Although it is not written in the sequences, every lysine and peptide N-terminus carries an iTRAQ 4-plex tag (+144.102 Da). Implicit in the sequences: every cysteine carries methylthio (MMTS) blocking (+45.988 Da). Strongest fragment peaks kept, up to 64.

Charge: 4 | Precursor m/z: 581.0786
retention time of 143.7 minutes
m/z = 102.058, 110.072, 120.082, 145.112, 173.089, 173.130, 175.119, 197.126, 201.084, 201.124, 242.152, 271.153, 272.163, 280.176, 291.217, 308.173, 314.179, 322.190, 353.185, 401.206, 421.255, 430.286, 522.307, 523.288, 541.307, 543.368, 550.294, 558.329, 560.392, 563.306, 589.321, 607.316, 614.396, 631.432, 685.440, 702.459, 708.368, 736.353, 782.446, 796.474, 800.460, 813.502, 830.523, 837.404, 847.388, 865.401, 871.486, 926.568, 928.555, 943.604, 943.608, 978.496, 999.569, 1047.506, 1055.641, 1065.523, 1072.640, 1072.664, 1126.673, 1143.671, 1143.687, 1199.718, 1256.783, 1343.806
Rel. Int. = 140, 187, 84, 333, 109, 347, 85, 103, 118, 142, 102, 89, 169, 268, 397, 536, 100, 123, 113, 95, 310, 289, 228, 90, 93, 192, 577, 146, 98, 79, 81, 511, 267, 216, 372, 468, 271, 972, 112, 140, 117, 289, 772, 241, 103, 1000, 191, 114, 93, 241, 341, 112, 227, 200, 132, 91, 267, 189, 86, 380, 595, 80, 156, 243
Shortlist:
  YLEGEEISIAELQAALRK, high
Modifications: only the fixed ones
Formula: C98[13C]6H173N25[15N]2O32
Calculated mass: 2320.2882 Da
Precursor error: -1.2 ppm
Explained intensity: 71%
Protein: Elongation factor G (fusA, B5ELX6)
Residues: 237-254
Protein's organism: Acidithiobacillus ferrooxidans
Precursor neutral mass: 2320.285 Da
Peaks accounted for: 291.217 = y1; 560.392 = y3; 631.432 = y4; 702.459 = y5; 830.523 = y6; 943.608 = y7; 1072.664 = y8; 1143.687 = y9; 1256.783 = y10; 1343.806 = y11; 308.173 = b1; 421.255 = b2; 550.294 = b3; 607.316 = b4; 736.353 = b5; 865.401 = b6; 978.496 = b7; 1065.523 = b8; 430.286 = y2-NH3; 543.368 = y3-NH3; 614.396 = y4-NH3; 685.440 = y5-NH3; 813.502 = y6-NH3; 926.568 = y7-NH3; 1055.641 = y8-NH3; 1126.673 = y9-NH3; 589.321 = b4-H2O; 847.388 = b6-H2O; 1047.506 = b8-H2O; 280.176 = a1; 522.307 = a3; 708.368 = a5; 837.404 = a6; 201.084 = int. AE; 201.124 = int. IS

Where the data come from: Sample source (organism): Acidithiobacillus ferrooxidans ATCC 53993. Digestion protease: trypsin. MS instrument: TripleTOF 5600.